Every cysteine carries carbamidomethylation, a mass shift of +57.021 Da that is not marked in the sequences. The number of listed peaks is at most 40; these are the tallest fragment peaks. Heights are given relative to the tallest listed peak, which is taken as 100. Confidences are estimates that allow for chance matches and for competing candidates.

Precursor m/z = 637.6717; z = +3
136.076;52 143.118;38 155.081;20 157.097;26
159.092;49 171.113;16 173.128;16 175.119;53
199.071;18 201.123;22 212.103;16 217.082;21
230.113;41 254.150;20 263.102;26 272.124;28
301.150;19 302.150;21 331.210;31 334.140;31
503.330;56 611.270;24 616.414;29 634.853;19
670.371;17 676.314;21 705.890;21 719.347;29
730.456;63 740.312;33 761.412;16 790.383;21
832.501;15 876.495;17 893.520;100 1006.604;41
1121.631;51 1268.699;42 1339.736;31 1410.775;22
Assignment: VGDTQAAFDIYNLSLKR [99%]
Modifications: none
Chemical formula: C85H135N23O27
Mass error: +1.8 ppm
Share of listed intensity explained: 73%
Bonds covered: 12 of 16
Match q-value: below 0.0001
Source protein: Tail-specific protease (prc, B6ELC6)
Position in protein: 111-127
Protein's organism: Aliivibrio salmonicida
Neutral mass: 1909.993 Da
Ions assigned: 136.076 Y immonium, 157.097 b2, 173.128 int LS-28, 175.119 y1, 199.071 int DT-18, 201.123 int LS, 212.103 int TQ-18, 217.082 int DT, 230.113 int TQ, 263.102 int FD, 272.124 b3, 301.150 int TQA, 334.140 int AFD, 503.330 y4, 616.414 y5, 634.853 y10^2, 670.371 y11^2, 705.890 y12^2, 730.456 y6, 761.412 y13-17^2, 876.495 y7-17, 893.520 y7, 1006.604 y8, 1121.631 y9, 1268.699 y10, 1339.736 y11, 1410.775 y12

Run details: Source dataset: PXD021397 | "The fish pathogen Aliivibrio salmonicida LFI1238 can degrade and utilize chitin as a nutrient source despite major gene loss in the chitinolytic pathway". Sample origin: Aliivibrio salmonicida LFI1238. Cultures in minimal medium with 1% beta-chitin harvested at mid-exponential phase; supernatant, pellet and chitin-bound fractions; BugBuster lysis, TCA precipitation, short SDS-gel cleanup, in-gel trypsin digestion, C18 ZipTip; label-free LC-MS/MS on Q Exactive. Sample details: strain: LFI1238; medium: minimal medium with 1% beta-chitin as sole carbon source; time: mid-exponential phase. Cleaved with trypsin. Spectra from Q Exactive, fragmentation method HCD.